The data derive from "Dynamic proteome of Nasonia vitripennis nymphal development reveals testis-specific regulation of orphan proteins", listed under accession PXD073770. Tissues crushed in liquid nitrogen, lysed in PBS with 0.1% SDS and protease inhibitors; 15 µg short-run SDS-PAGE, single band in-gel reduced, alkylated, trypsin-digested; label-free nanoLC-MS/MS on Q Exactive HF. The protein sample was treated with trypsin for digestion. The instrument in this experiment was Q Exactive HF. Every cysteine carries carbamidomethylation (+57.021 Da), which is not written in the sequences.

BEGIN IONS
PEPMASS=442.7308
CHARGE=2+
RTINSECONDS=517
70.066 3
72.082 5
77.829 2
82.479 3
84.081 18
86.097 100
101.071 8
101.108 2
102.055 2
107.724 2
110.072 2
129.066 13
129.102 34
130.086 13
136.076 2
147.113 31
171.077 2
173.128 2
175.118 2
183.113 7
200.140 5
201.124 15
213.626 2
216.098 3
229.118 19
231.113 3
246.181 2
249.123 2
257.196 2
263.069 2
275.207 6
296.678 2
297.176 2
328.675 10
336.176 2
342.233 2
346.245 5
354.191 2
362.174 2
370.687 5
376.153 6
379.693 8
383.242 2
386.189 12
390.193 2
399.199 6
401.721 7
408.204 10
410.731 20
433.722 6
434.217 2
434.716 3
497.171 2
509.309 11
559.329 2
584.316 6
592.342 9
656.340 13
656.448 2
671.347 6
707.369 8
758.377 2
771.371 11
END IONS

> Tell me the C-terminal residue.
It is lysine (K).

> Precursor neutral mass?
In daltons, 883.447, from (m/z − 1.00728) × 2.

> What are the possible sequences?
LDM[+15.9949]YAKK (confidence 0.99)

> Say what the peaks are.
84.081: K-NH3 immonium
86.097: L/I immonium
101.108: K immonium
129.102: y1-H2O
130.086: y1-NH3
136.076: Y immonium
147.113: y1
200.140: int(AK)
201.124: a2
229.118: b2
257.196: y2-H2O
263.069: int(DM[+15.9949])
275.207: y2
296.678: y5-CH4SO++
328.675: y5++
346.245: y3
354.191: y6-CH4SO++
376.153: b3
386.189: y6++
410.731: precursor-CH4SO++
433.722: precursor-H2O++
434.217: precursor-NH3++
497.171: int(DM[+15.9949]YA)
509.309: y4
592.342: y5-CH4SO
656.340: y5
707.369: y6-CH4SO
771.371: y6

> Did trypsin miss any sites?
Missed cleavages: 1; C-terminal to K6.

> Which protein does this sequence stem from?
Beta-ureidopropionase (100114526, A0A7M7G229), residues 366 to 372.